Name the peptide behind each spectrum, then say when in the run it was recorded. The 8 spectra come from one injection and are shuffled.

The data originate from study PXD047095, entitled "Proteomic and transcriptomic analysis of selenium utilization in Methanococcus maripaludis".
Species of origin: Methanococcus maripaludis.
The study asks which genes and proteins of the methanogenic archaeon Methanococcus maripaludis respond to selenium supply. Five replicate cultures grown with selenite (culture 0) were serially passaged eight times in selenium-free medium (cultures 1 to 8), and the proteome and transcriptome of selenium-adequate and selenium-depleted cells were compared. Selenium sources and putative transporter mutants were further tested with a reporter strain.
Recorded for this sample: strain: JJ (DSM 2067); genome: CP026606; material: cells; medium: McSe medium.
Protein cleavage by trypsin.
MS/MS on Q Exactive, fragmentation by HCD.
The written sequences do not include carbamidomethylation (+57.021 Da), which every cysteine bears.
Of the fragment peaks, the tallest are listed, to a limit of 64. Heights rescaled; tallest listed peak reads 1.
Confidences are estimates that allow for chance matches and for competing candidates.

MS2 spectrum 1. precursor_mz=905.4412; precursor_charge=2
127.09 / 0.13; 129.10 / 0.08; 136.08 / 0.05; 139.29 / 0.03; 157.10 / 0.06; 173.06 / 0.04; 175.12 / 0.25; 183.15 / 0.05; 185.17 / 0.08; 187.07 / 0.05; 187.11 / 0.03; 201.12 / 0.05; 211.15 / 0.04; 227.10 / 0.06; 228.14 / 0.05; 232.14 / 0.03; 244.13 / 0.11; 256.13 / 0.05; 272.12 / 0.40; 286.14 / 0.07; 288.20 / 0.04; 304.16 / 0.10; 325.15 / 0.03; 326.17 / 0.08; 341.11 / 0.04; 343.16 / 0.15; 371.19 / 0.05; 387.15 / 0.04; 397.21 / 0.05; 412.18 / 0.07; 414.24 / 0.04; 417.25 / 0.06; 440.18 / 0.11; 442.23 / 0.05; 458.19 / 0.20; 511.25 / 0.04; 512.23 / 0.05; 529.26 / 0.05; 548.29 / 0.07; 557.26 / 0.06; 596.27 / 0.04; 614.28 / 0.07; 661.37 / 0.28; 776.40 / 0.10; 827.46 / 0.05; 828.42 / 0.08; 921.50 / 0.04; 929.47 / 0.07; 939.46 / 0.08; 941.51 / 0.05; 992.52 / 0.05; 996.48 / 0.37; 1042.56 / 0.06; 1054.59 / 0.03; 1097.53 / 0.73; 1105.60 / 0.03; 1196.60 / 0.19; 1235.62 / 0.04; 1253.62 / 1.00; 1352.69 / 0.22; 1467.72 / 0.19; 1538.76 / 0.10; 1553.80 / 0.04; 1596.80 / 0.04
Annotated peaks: {"129.10": "int(GV-CO)", "136.08": "immonium Y", "157.10": "int(GV)", "173.06": "b2", "175.12": "y1", "187.07": "int(AD)", "201.12": "int(VT)", "228.14": "int(GVA)", "244.13": "a3", "272.12": "b3", "286.14": "int(VAD)", "304.16": "y2", "325.15": "b4-H2O", "343.16": "b4", "371.19": "int(DVGV)", "417.25": "y3", "440.18": "b5-H2O", "458.19": "b5", "529.26": "a6", "548.29": "y4", "557.26": "b6", "596.27": "b7-H2O", "614.28": "b7", "661.37": "y5", "776.40": "y6", "939.46": "y7", "996.48": "y8", "1097.53": "y9", "1196.60": "y10", "1235.62": "y11-H2O", "1253.62": "y11", "1352.69": "y12", "1467.72": "y13", "1538.76": "y14"}
Interpretation: DGVADVGVTGYDLMLER [near certain]
Eluted at 85.3 min

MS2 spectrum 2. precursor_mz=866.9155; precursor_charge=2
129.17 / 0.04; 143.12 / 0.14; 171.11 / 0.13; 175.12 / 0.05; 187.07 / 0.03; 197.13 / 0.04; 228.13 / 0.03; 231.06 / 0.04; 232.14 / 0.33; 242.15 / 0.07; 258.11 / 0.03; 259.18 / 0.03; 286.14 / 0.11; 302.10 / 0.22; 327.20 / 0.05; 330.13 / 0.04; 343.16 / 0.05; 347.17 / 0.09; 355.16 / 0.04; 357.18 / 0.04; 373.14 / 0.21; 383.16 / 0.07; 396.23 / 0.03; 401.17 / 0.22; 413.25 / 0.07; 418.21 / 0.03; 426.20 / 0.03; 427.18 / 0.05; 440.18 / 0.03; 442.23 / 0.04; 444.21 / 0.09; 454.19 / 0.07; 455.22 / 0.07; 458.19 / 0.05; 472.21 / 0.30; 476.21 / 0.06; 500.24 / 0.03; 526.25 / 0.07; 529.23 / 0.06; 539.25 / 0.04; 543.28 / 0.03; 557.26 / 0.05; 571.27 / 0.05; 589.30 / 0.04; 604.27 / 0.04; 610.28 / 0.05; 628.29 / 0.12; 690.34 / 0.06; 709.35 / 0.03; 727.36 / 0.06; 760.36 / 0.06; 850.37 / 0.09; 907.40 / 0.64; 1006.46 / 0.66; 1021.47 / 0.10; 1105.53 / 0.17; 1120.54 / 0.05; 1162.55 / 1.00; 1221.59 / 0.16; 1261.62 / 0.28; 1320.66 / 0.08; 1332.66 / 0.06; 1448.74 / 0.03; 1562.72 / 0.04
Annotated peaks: {"143.12": "a2", "171.11": "b2", "175.12": "y1", "187.07": "int(DA)", "228.13": "int(AVG)", "231.06": "int(DD)", "232.14": "y2", "286.14": "b3", "302.10": "int(DDA)", "327.20": "int(AVGV)", "330.13": "int(VDD)", "343.16": "int(DAVG)", "347.17": "y3", "383.16": "b4-H2O", "401.17": "b4", "444.21": "a5", "472.21": "b5", "476.21": "y4", "543.28": "a6", "571.27": "b6", "589.30": "y5", "610.28": "b7-H2O", "628.29": "b7", "690.34": "y6", "709.35": "b8-H2O", "727.36": "b8", "850.37": "y7", "907.40": "y8", "1006.46": "y9", "1105.53": "y10", "1162.55": "y11", "1261.62": "y12", "1332.66": "y13", "1562.72": "y15"}
Interpretation: AVDDAVGVVGCTIEDGR [near certain]
Eluted at 64.4 min

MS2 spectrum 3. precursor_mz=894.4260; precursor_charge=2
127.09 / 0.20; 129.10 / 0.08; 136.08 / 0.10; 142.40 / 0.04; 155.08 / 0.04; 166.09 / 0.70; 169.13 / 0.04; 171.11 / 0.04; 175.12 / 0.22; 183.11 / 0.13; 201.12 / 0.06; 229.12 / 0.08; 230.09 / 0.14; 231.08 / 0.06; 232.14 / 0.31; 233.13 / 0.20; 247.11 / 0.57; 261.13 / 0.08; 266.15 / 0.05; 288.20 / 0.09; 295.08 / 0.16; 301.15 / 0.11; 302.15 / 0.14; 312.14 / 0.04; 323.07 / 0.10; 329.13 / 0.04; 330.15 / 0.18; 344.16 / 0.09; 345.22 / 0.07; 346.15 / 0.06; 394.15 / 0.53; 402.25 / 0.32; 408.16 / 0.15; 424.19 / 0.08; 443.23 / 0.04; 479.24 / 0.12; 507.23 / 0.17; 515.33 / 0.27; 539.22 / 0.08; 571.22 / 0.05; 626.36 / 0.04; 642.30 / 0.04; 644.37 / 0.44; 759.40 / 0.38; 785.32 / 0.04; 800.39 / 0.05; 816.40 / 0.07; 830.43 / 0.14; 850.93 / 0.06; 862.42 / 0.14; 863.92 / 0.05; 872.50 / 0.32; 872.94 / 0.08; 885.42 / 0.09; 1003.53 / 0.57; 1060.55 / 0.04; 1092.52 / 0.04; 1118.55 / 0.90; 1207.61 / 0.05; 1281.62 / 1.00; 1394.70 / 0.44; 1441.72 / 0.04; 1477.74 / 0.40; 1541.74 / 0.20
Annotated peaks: {"136.08": "immonium Y", "171.11": "int(LG)", "175.12": "y1", "183.11": "b2-CH4SO", "201.12": "int(LD-CO)", "229.12": "int(LD)", "232.14": "y2", "233.13": "int(M[Oxidation]L-CO)", "247.11": "b2", "261.13": "int(M[Oxidation]L)", "295.08": "int(M[Oxidation]M[Oxidation])", "330.15": "b3-CH4SO", "345.22": "y3", "394.15": "b3", "402.25": "y4", "408.16": "int(M[Oxidation]M[Oxidation]L)", "424.19": "int(M[Oxidation]LY)", "443.23": "b4-CH4SO", "479.24": "a4", "507.23": "b4", "515.33": "y5", "539.22": "int(M[Oxidation]LYD)", "571.22": "int(M[Oxidation]M[Oxidation]LY)", "626.36": "y6-H2O", "644.37": "y6", "759.40": "y7", "785.32": "b6", "862.42": "precursor-CH4SO++", "885.42": "precursor-H2O++", "1003.53": "y9", "1118.55": "y10", "1281.62": "y11", "1394.70": "y12", "1477.74": "y13-CH4SO", "1541.74": "y13"}
Interpretation: VM[Oxidation]M[Oxidation]LYDMLDELGIGR [near certain]
Eluted at 104.0 min

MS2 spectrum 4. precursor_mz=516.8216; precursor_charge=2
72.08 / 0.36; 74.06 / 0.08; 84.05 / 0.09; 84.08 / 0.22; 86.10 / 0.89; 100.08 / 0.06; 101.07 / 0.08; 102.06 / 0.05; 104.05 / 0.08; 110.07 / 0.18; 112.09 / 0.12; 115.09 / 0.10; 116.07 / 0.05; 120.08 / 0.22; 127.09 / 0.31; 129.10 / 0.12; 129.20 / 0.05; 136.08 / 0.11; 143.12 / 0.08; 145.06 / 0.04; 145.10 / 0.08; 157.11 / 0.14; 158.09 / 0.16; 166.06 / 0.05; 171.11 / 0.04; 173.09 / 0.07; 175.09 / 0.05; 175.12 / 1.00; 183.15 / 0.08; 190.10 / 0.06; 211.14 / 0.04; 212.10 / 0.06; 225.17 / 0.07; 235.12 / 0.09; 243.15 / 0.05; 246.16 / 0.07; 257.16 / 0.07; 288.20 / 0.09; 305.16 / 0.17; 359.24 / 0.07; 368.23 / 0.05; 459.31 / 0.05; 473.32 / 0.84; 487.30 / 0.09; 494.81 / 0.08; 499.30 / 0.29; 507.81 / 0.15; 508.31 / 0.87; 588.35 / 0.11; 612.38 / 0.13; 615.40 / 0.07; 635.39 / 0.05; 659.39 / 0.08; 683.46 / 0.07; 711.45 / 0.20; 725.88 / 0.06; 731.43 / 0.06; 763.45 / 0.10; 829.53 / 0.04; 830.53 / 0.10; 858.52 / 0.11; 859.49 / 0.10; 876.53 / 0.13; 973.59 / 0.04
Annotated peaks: {"72.08": "immonium V", "74.06": "immonium T", "84.05": "immonium Q-NH3", "86.10": "immonium L/I", "101.07": "immonium Q", "112.09": "immonium R-NH3", "120.08": "immonium F", "157.11": "y1-H2O", "158.09": "y1-NH3", "175.12": "y1", "305.16": "y2-NH3", "499.30": "b4", "507.81": "precursor-H2O++", "508.31": "precursor-NH3++", "612.38": "b5", "635.39": "y5", "683.46": "a6", "711.45": "b6", "763.45": "y6", "830.53": "a7", "858.52": "b7", "876.53": "y7"}
Interpretation: RLQTIVFR [near certain]
Eluted at 47.6 min

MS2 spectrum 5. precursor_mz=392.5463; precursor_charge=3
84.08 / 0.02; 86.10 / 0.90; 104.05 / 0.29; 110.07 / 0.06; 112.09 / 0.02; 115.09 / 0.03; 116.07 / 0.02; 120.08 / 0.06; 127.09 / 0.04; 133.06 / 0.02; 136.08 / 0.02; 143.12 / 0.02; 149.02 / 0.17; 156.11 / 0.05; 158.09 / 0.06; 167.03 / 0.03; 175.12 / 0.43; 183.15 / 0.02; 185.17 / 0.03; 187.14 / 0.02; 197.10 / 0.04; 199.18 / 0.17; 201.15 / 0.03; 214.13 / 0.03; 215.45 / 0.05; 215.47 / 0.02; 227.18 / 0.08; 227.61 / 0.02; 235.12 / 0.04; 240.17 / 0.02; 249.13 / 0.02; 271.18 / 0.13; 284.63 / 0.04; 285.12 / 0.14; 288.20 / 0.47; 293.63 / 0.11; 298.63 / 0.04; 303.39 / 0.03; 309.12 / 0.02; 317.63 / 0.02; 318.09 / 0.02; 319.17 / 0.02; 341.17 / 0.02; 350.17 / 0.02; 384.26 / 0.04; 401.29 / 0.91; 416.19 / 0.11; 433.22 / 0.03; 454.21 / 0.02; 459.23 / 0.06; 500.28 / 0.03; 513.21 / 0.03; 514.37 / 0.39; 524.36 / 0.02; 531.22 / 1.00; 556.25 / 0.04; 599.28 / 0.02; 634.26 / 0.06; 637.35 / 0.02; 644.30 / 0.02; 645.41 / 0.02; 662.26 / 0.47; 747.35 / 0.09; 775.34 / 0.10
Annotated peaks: {"86.10": "immonium L/I", "104.05": "immonium M", "112.09": "immonium R-NH3", "158.09": "y1-NH3", "175.12": "y1", "197.10": "b2-NH3", "199.18": "int(LI-CO)", "201.15": "y3++", "214.13": "b2", "227.18": "int(LI)", "271.18": "y2-NH3", "288.20": "y2", "318.09": "int(SDD)", "384.26": "y3-NH3", "401.29": "y3", "416.19": "b4", "513.21": "b5-H2O", "514.37": "y4", "531.22": "b5", "634.26": "a6", "645.41": "y5", "662.26": "b6", "747.35": "a7", "775.34": "b7"}
Interpretation: GRSDDMLIIR [near certain]
Eluted at 46.8 min

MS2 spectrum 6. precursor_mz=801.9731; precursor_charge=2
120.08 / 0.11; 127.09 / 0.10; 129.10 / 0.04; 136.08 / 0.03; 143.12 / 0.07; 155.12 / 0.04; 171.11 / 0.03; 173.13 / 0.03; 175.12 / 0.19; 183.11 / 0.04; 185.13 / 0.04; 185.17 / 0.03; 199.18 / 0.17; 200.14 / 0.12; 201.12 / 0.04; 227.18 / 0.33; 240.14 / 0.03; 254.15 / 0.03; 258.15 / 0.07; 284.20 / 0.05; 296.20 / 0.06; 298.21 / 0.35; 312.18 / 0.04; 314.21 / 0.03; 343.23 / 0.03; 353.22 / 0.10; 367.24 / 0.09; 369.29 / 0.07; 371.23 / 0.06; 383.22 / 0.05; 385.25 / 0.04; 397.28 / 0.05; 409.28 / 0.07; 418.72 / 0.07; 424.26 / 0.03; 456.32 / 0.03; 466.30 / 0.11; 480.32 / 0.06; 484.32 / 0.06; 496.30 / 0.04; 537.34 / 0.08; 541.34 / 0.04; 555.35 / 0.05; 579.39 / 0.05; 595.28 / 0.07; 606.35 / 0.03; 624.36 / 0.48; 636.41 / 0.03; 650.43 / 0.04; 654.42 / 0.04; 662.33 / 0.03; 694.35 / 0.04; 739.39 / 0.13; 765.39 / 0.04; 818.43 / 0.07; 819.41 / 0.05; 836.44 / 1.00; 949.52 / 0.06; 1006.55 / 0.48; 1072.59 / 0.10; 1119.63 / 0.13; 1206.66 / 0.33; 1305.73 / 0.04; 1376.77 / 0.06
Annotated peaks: {"143.12": "int(AV-CO)", "171.11": "int(AV)", "173.13": "int(SL-CO)", "175.12": "y1", "183.11": "int(SL-H2O)", "185.13": "int(LA)", "199.18": "a2", "201.12": "int(SL)", "227.18": "b2", "240.14": "int(AVS-H2O)", "258.15": "int(AVS)", "284.20": "int(LAV)", "298.21": "b3", "312.18": "y2", "369.29": "a4", "371.23": "int(LAVS)", "383.22": "y3", "397.28": "b4", "418.72": "y7++", "456.32": "a5", "466.30": "b5-H2O", "484.32": "b5", "496.30": "y4", "579.39": "b6-H2O", "624.36": "y5", "636.41": "b7-H2O", "654.42": "b7", "662.33": "int(PDQIAH)", "739.39": "y6", "818.43": "y7-H2O", "819.41": "y7-NH3", "836.44": "y7", "949.52": "y8", "1006.55": "y9", "1119.63": "y10", "1206.66": "y11", "1305.73": "y12", "1376.77": "y13"}
Interpretation: LLAVSLGLPDQIAHR [near certain]
Eluted at 75.0 min

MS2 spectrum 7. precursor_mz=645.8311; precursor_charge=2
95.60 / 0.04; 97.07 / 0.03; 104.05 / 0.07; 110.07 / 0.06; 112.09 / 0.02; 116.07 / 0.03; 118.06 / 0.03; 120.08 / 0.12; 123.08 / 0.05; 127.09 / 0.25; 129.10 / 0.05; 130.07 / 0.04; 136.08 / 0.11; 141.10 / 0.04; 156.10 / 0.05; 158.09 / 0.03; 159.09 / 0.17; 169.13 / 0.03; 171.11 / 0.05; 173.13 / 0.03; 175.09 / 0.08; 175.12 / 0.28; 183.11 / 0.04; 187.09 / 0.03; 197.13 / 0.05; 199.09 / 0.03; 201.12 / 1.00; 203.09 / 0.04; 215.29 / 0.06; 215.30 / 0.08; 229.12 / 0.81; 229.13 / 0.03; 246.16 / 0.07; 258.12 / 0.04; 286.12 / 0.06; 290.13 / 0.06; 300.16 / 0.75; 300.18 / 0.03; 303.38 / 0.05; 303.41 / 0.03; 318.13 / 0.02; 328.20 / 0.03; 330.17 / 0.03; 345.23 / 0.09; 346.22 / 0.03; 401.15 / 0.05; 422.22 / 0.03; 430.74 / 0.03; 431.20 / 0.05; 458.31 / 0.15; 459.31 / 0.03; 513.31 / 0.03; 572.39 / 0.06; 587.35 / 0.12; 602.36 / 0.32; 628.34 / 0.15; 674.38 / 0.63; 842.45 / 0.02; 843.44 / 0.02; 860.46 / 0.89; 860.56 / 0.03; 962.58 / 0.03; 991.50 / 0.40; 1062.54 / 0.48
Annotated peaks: {"104.05": "immonium M", "112.09": "immonium R-NH3", "158.09": "y1-NH3", "159.09": "immonium W", "171.11": "int(VA)", "175.09": "int(AM-CO)", "175.12": "y1", "201.12": "a2", "203.09": "int(AM)", "229.12": "b2", "229.13": "y2-NH3", "246.16": "y2", "290.13": "int(MW-CO)", "300.16": "b3", "318.13": "int(MW)", "328.20": "y3-NH3", "330.17": "int(SEI)", "345.23": "y3", "422.22": "y7-NH3++", "430.74": "y7++", "431.20": "b4", "458.31": "y4", "587.35": "y5", "674.38": "y6", "842.45": "y7-H2O", "843.44": "y7-NH3", "860.46": "y7", "991.50": "y8", "1062.54": "y9"}
Interpretation: DIAMWSEIVAR [near certain]
Eluted at 85.2 min

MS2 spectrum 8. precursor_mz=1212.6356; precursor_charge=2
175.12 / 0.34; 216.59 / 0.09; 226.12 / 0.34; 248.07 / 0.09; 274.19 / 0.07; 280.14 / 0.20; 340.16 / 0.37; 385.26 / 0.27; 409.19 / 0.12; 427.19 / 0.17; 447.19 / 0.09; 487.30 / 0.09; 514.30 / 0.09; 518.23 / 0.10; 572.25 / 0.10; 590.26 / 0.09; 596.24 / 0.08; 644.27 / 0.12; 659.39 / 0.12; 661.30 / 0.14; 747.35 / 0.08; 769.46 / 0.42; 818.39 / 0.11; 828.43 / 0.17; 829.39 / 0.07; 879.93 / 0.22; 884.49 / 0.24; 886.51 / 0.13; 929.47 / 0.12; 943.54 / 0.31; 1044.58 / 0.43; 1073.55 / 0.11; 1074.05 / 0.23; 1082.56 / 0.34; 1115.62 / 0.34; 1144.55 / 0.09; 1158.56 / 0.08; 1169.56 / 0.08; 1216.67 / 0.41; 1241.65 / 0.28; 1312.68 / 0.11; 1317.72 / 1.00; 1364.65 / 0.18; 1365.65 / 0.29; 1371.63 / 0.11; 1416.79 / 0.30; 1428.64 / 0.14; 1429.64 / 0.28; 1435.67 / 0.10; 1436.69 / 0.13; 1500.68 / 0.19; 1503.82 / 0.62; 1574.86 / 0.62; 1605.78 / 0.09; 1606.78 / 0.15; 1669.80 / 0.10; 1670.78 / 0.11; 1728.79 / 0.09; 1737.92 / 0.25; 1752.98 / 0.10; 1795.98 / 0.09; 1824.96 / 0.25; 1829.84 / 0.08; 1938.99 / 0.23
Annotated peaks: {"175.12": "y1", "226.12": "int(PQ)", "274.19": "y2", "340.16": "int(PQN)", "427.19": "int(PQNS)", "487.30": "y4", "590.26": "int(PQNSY)", "659.39": "y6", "661.30": "int(PQNSYA)", "886.51": "y9", "943.54": "y10", "1044.58": "y11", "1073.55": "y22-H2O++", "1074.05": "y22-NH3++", "1082.56": "y22++", "1115.62": "y12", "1216.67": "y13", "1317.72": "y14", "1416.79": "y15", "1503.82": "y16", "1574.86": "y17", "1737.92": "y18", "1824.96": "y19", "1938.99": "y20"}
Interpretation: LFPQNSYASVTTATGGGLTANVVR [near certain]
Eluted at 77.4 min